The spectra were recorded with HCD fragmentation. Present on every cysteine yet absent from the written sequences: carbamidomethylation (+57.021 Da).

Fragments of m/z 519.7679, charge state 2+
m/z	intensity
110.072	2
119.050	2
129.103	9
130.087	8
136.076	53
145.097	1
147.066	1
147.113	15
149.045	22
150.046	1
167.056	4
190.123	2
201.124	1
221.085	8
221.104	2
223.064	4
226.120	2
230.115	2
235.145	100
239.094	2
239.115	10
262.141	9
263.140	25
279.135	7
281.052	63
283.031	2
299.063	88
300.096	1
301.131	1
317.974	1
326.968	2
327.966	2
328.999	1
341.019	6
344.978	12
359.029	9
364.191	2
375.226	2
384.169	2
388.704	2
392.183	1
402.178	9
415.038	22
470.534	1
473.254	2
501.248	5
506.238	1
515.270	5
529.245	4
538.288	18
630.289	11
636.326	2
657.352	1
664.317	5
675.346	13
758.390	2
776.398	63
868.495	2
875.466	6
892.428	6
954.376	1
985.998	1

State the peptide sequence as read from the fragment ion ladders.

Taking the precursor at m/z 519.7679 with its charge of 2+, we get a neutral mass of 1037.521 Da.

y ladder, read from the C-terminal end, beginning with water plus a proton (19.018):
y1 147.113: +128.095 = K
y2 262.141: +115.028 = D
y3 375.226: +113.085 = L/I
y4 538.288: +163.062 = Y
y5 675.346: +137.058 = H
y6 776.398: +101.052 = T
y7 875.466: +99.068 = V
What remains between the final y ion and the whole peptide (MH+)? 163.06 = Y

Beginning at a proton (1.007), read the b ions from the N-terminus:
b2 263.140: +262.133 = perhaps V + Y (order unknown)
b3 364.191: +101.051 = T
b4 501.248: +137.057 = H
b5 664.317: +163.069 = Y
b7 892.428: +228.111 = perhaps D + L/I, or E + V, or M + P (order unknown)
From the last b ion to the whole peptide (MH+, less water): 128.09 = K

The peptide YVTHYLDK is the match, with a theoretical mass of 1037.518 Da. Telling L from I takes more than these masses.

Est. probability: 0.99
Annotated peaks:
110.072 imm. H
129.103 y1-H2O
130.087 y1-NH3
136.076 imm. Y
147.113 y1
201.124 int VT
221.104 int TH-H2O
235.145 a2
239.115 int TH
262.141 y2
263.140 b2
301.131 int HY
364.191 b3
375.226 y3
384.169 int THY-H2O
388.704 y6++
392.183 int YLD
402.178 int THY
473.254 a4
501.248 b4
529.245 int HYLD
538.288 y4
664.317 b5
675.346 y5
758.390 y6-H2O
776.398 y6
875.466 y7
892.428 b7